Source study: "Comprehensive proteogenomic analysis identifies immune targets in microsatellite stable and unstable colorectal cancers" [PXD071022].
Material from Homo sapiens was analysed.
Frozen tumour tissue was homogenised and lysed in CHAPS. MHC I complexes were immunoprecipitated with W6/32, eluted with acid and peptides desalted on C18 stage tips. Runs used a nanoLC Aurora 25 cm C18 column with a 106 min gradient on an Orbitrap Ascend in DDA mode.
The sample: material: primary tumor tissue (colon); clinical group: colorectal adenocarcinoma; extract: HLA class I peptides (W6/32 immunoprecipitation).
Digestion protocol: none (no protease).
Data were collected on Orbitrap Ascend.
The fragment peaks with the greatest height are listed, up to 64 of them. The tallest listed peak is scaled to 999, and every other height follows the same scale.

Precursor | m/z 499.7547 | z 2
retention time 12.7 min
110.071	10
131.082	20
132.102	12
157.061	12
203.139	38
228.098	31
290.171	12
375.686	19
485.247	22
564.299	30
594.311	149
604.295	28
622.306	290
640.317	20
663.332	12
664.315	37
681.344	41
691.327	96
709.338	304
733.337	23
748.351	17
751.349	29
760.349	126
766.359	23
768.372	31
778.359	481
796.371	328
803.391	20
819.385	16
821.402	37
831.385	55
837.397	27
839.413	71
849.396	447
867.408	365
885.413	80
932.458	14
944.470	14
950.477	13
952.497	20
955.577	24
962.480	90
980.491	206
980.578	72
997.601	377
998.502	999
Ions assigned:
132.102: y1
203.139: y2
290.171: y3
485.247: b5
622.306: b6
709.338: b7
796.371: b8
867.408: b9
604.295: b6-H2O
691.327: b7-H2O
778.359: b8-H2O
849.396: b9-H2O
594.311: a6
681.344: a7
768.372: a8
839.413: a9
998.502: precursor
110.071: immonium H
Top candidate: SPRGSHSSAL
Probability: 99%
Runners-up: nothing close
Formula: C40H67N15O15; Calculated monoisotopic mass: 997.4941 Da; Precursor mass error: +0.7 ppm; Intensity explained: 72%; Bond coverage: 5 of 9; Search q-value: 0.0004; From protein: Leucine rich adaptor protein 1-like (LURAP1L, Q8IV03); Protein's organism: Homo sapiens